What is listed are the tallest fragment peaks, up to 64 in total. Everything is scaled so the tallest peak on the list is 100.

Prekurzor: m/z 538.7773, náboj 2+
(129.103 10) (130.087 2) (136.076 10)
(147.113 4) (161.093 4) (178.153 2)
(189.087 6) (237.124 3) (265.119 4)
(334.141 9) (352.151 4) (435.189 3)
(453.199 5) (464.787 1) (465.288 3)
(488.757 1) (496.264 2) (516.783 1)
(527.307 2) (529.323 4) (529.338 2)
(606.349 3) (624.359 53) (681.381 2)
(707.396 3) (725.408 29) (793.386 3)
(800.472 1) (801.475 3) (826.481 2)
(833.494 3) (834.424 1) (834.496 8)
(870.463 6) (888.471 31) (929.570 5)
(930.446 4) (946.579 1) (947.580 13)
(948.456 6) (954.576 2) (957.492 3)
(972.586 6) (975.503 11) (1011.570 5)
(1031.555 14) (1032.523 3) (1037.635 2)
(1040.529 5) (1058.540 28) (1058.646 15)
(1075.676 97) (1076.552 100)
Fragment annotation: y1-H2O = 129.103, y1-NH3 = 130.087, Y immonium = 136.076, y1 = 147.113, a2 = 161.093, b2 = 189.087, b3-H2O = 334.141, b3 = 352.151, b4-H2O = 435.189, b4 = 453.199, y4 = 527.307, y5-H2O = 606.349, y5 = 624.359, y6-H2O = 707.396, y6 = 725.408, b7 = 793.386, y7-H2O = 870.463, y7 = 888.471, b8 = 930.446, y8-H2O = 957.492, y8 = 975.503, precursor = 1076.552
Candidate sequences:
  TSYTPSRHK [confident, 99%]
Calculated monoisotopic mass: 1075.5411 Da | Mass error: -0.9 ppm | Explained intensity: 55% | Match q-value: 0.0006 | Neutral mass: 1075.540 Da

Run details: Organism(s): Homo sapiens. The sample: strain: ECN90 beta-cell line; material: pancreatic beta cells; treatment: interferon-alpha; fraction: odd HPLC fractions pool. The samples were not digested with a protease. Data acquired on Q Exactive HF.